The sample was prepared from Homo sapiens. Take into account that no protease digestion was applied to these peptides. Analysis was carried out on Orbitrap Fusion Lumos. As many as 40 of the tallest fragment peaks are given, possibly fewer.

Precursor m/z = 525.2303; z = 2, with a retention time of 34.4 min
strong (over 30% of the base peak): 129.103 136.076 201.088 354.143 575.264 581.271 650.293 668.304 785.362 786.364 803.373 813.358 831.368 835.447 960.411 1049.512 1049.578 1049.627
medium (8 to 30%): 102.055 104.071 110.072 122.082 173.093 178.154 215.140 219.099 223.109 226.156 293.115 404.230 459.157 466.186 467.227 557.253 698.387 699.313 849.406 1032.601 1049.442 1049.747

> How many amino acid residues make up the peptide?
It has 9 residues.

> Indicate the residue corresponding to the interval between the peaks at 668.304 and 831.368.
The observed gap, 163.064, agrees with the residue mass of tyrosine (Y), 163.063.

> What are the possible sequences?
SEHLNSYEA 0.99

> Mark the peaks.
102.055 is imm(E), 110.072 is imm(H), 136.076 is imm(Y), 201.088 is y2-H2O, 219.099 is y2, 293.115 is YE internal, 354.143 is b3, 467.227 is b4, 581.271 is b5, 650.293 is b6-H2O, 668.304 is b6, 803.373 is a7, 813.358 is b7-H2O, 831.368 is b7, 960.411 is b8

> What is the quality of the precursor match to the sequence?
Taking 525.2304 as the calculated m/z, the error equals -0.1 ppm.

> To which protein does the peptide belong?
TBC1 domain family member 15 (TBC1D15, Q8TC07), residues 88 to 96.

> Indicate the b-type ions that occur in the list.
b3, b4, b5, b6, b7 and b8.

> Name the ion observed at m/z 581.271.
The peak at m/z 581.271 comes from b5, that is, the first 5 residues (SEHLN), charge 1+.